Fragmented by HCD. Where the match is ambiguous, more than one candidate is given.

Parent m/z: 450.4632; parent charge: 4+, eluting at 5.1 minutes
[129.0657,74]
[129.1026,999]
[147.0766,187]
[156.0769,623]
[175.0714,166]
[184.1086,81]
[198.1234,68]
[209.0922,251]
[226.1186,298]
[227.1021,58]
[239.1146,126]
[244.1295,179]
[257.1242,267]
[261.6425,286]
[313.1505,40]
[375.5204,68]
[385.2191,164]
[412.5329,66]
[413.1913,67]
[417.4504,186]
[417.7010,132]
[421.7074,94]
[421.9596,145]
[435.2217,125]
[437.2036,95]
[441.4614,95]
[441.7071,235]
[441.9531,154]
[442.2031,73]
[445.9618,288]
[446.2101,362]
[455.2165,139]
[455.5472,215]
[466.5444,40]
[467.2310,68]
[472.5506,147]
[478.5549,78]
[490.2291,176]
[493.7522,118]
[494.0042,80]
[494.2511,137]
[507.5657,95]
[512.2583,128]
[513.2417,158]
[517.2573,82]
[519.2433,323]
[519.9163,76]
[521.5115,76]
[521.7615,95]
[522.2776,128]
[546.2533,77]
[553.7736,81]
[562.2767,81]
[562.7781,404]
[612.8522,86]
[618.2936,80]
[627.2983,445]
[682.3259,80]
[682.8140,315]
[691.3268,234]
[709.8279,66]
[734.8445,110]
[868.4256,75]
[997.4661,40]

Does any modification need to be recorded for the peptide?
Yes, the peptide is modified: deamidation on Q8.

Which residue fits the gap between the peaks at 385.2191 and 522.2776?
Observed difference: 137.0585. Matching residue: histidine (H). Residue mass: 137.0589.

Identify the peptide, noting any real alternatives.
DKSSQETQ(+0.98)RSEHKTH (0.99)

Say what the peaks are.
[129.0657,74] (y2++)
[129.1026,999] (unknown)
[147.0766,187] (internal SS-CO)
[156.0769,623] (y1)
[175.0714,166] (internal SS)
[184.1086,81] (y3-H2O++)
[198.1234,68] (unknown)
[209.0922,251] (unknown)
[226.1186,298] (b2-H2O)
[227.1021,58] (b2-NH3)
[239.1146,126] (y2-H2O)
[244.1295,179] (b2)
[257.1242,267] (y2)
[261.6425,286] (y4++)
[313.1505,40] (b3-H2O)
[375.5204,68] (y9+++)
[385.2191,164] (y3)
[412.5329,66] (unknown)
[413.1913,67] (unknown)
[417.4504,186] (unknown)
[417.7010,132] (unknown)
[421.7074,94] (y14++++)
[421.9596,145] (y14++++ iso1)
[435.2217,125] (unknown)
[437.2036,95] (unknown)
[441.4614,95] (unknown)
[441.7071,235] (unknown)
[441.9531,154] (unknown)
[442.2031,73] (unknown)
[445.9618,288] (precursor-H2O++++)
[446.2101,362] (precursor-NH3++++)
[455.2165,139] (unknown)
[455.5472,215] (unknown)
[466.5444,40] (unknown)
[467.2310,68] (unknown)
[472.5506,147] (unknown)
[478.5549,78] (unknown)
[490.2291,176] (y12+++)
[493.7522,118] (unknown)
[494.0042,80] (unknown)
[494.2511,137] (unknown)
[507.5657,95] (unknown)
[512.2583,128] (y8++)
[513.2417,158] (unknown)
[517.2573,82] (unknown)
[519.2433,323] (y13+++)
[519.9163,76] (unknown)
[521.5115,76] (unknown)
[521.7615,95] (unknown)
[522.2776,128] (y4)
[546.2533,77] (b5)
[553.7736,81] (y9-H2O++)
[562.2767,81] (unknown)
[562.7781,404] (y9++)
[612.8522,86] (unknown)
[618.2936,80] (y10-H2O++)
[627.2983,445] (y10++)
[682.3259,80] (y11-H2O++)
[682.8140,315] (y11-NH3++)
[691.3268,234] (y11++)
[709.8279,66] (unknown)
[734.8445,110] (y12++)
[868.4256,75] (unknown)
[997.4661,40] (unknown)